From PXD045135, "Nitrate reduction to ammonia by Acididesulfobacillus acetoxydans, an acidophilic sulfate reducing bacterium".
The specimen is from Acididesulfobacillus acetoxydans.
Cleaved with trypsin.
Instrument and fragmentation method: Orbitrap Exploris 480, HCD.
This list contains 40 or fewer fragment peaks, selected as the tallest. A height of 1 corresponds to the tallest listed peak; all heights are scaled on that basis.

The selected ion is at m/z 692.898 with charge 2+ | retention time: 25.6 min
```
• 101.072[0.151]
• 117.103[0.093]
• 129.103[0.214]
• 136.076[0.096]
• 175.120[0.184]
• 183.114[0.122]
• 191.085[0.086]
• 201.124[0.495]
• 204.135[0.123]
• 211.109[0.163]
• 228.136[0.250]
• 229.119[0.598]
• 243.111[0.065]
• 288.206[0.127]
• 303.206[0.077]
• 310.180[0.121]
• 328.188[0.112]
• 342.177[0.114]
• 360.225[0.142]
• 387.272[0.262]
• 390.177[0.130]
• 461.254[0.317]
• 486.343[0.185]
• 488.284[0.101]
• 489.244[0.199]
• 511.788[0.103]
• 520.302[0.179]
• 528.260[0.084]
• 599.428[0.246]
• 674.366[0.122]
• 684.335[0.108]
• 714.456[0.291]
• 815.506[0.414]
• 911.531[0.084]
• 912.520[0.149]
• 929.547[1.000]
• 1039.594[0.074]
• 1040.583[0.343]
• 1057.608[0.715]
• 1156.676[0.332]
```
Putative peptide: EVVQNTDLVVLR
Confidence: 99%
PTMs: none
Molecular formula: C60H105N17O20
Monoisotopic mass: 1383.7722 Da
Share of listed intensity explained: 76%
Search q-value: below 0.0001
Organism: Acididesulfobacillus acetoxydans
Neutral mass: 1383.781 Da
Identified fragments:
- immonium Q, 101.072
- y1, 175.120
- a2, 201.124
- b2-H2O, 211.109
- int. VQ, 228.136
- b2, 229.119
- int. QN, 243.111
- y2, 288.206
- b3-H2O, 310.180
- b3, 328.188
- int. VQN, 342.177
- y3, 387.272
- y4, 486.343
- y9-H2O^2, 520.302
- y5, 599.428
- y6, 714.456
- y7, 815.506
- y8-H2O, 911.531
- y8-NH3, 912.520
- y8, 929.547
- y9-H2O, 1039.594
- y9-NH3, 1040.583
- y9, 1057.608
- y10, 1156.676